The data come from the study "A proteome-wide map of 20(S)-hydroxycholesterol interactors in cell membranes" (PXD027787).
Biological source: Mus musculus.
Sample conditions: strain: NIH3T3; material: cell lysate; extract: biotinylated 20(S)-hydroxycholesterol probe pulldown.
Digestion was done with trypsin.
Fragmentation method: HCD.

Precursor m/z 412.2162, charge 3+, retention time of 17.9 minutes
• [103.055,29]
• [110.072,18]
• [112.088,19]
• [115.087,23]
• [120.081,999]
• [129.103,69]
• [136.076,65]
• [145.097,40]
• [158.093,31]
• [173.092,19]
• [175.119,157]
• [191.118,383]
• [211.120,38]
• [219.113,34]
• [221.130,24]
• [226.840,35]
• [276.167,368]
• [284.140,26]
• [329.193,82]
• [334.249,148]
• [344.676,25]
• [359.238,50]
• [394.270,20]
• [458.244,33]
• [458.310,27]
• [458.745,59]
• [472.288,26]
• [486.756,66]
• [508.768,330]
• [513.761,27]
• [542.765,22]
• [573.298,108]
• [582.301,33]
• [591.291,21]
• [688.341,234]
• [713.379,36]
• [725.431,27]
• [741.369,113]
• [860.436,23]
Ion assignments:
y1 +R: 175.119
y3 +GP: 329.193
y9++: 508.768
y10++ +F: 582.301
b2 +AF: 219.113
y1-NH3: 158.093
y10-H2O++: 573.298
a2: 191.118
imm R-NH3: 112.088
imm F: 120.081
imm Y: 136.076
Sequence: AFRYPEAAGPR (confidence 0.95)
Modified residues: none; Calculated mass: 1233.6255 Da; Precursor error: +1.1 ppm; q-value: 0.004; Measured neutral mass: 1233.627 Da; Residues the ladder does not order: R3-A8, G9-P10